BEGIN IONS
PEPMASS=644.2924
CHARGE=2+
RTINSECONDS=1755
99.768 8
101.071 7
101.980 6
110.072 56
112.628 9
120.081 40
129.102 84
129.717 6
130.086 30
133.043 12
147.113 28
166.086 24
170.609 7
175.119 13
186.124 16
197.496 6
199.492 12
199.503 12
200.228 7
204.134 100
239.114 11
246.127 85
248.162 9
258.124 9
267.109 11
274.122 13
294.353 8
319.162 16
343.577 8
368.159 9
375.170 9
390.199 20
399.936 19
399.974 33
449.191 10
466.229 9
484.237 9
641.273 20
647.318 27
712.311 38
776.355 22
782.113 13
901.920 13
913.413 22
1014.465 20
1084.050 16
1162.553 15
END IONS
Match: C[Carbamidomethyl]LTHEAWADGK, very strong, 99%
Mods: carbamidomethylation on C1; Chemical formula: C55H82N16O18S; Calculated mass: 1286.5714 Da; Error: -0.9 ppm; Share of listed intensity explained: 67%; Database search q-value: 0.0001; Source protein: Putative alpha-actinin (A0A3Q0KE94); Position in protein: 408-418; Neutral mass: 1286.570 Da; Order not fixed by the main ion series: C1-L2
Interpreted peaks: y_1 = 147.11 | y_2 = 204.13 | y_3 = 319.16 | y_4 = 390.20 | y_6 = 647.32 | y_7 = 776.36 | y_8 = 913.41 | y_9 = 1014.47 | b_2 = 274.12 | b_3 = 375.17 | b_5 = 641.27 | b_6 = 712.31 | y_1-H2O = 129.10 | y_1-NH3 = 130.09 | y_2-H2O = 186.12 | a_1 = 133.04 | a_2 = 246.13 | internal-TH = 239.11 | internal-AW = 258.12 | internal-HE = 267.11 | internal-THE = 368.16 | immonium H = 110.07

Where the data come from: The sample was sourced from Schistosoma mansoni. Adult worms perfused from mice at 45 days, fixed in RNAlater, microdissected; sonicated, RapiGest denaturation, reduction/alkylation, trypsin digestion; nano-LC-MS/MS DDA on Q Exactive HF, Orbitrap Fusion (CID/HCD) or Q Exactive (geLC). The peptides come from proteins digested with trypsin.